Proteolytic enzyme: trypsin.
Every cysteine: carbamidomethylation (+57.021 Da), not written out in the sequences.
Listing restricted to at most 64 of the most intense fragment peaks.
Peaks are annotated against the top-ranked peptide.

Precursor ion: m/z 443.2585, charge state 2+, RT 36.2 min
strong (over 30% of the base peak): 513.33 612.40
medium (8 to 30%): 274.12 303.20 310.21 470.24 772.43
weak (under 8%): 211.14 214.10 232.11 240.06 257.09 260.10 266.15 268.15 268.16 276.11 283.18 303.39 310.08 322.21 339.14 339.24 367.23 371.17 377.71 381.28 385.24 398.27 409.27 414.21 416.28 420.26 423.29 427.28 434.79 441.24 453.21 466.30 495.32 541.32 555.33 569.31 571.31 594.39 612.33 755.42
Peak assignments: 274.12 b2, 303.20 y3, 367.23 int. PIVG, 398.27 y4-H2O, 416.28 y4, 470.24 b4, 513.33 y5, 612.40 y6, 755.42 y7-NH3, 772.43 y7
First choice: ICVPIVGK (99%)
Formula: C40H72N10O10S; Precursor error: -14.6 ppm; Explained intensity: 71%; Bond coverage: 5 of 7; Order not fixed by the main ion series: V6-K8